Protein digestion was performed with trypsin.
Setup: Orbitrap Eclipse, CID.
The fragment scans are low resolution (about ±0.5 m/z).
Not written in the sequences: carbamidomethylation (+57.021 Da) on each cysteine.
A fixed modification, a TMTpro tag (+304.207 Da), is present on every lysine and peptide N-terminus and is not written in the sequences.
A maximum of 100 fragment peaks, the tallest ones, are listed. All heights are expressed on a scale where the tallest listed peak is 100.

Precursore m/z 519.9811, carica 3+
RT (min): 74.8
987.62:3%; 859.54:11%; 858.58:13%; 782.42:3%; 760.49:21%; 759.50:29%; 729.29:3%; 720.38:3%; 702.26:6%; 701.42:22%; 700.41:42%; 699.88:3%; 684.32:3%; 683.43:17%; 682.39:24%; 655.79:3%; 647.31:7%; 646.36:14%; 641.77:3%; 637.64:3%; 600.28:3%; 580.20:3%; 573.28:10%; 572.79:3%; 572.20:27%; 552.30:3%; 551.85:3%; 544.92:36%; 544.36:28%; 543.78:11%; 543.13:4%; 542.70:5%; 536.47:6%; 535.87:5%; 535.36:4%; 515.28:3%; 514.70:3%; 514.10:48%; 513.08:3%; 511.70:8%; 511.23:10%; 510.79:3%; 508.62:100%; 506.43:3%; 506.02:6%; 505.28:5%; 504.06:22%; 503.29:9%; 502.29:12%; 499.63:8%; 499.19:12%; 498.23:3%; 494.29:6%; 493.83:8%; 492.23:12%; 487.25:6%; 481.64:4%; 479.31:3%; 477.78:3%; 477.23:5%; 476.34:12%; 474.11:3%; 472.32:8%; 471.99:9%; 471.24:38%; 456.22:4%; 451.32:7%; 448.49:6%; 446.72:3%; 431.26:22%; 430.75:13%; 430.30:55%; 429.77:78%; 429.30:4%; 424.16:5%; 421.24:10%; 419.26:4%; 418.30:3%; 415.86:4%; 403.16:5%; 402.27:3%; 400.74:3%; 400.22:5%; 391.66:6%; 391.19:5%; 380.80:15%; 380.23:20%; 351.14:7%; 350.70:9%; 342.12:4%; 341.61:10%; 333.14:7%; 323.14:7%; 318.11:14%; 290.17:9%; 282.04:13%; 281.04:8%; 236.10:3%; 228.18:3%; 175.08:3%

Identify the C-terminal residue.
It is arginine (R).

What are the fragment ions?
y1+ 175.08
y4+ 471.24
y5+ 572.20
y6+ 700.41
y6++ 350.70
y7++ 400.22
b1+ 418.30
b3+ 646.36
b4+ 759.50
b5+ 858.58
b5++ 429.77
b7++ 544.36
y6-H2O+ 682.39
prec-H2O+++ 514.10
b3+ M+1 647.31
y6+ M+1 701.42

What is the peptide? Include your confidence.
1. LVELVQTPAQR [99%]

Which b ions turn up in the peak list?
b1, b3, b4, b5 and b7.

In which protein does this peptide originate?
Putative hydrolase (KY5_4448, A0A291QD76), residues 246 to 256.

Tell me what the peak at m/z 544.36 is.
The peak at m/z 544.36 is assigned to b7++, which represents the first 7 residues (LVELVQT), charge 2+.